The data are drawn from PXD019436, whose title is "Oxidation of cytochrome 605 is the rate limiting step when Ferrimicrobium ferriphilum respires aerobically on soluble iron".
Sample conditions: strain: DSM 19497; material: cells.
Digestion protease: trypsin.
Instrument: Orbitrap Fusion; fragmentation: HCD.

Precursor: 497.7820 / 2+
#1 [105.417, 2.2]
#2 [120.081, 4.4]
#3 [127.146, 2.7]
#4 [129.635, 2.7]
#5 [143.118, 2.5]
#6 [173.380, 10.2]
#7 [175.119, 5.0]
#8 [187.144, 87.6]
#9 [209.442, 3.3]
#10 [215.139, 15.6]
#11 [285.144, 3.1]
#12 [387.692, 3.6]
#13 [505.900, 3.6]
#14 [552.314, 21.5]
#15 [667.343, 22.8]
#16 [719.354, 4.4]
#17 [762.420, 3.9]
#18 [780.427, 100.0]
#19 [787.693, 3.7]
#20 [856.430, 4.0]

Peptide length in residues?
The peptide has 8 residues.

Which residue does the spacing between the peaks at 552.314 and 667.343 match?
Gap of 115.029 observed, consistent with residue mass 115.027 for aspartate (D).

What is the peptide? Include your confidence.
TILDTLYR
Probability: 99%

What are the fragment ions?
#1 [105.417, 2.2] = none
#2 [120.081, 4.4] = none
#3 [127.146, 2.7] = none
#4 [129.635, 2.7] = none
#5 [143.118, 2.5] = none
#6 [173.380, 10.2] = none
#7 [175.119, 5.0] = y1
#8 [187.144, 87.6] = a2
#9 [209.442, 3.3] = none
#10 [215.139, 15.6] = b2
#11 [285.144, 3.1] = none
#12 [387.692, 3.6] = none
#13 [505.900, 3.6] = none
#14 [552.314, 21.5] = y4
#15 [667.343, 22.8] = y5
#16 [719.354, 4.4] = none
#17 [762.420, 3.9] = y6-H2O
#18 [780.427, 100.0] = y6
#19 [787.693, 3.7] = none
#20 [856.430, 4.0] = none

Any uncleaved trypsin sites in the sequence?
No missed cleavages.

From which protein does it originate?
Esterase EstB (estB, A0A0D8FW47), residues 149 to 156.

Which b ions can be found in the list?
b2.

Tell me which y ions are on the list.
y1, y4, y5 and y6.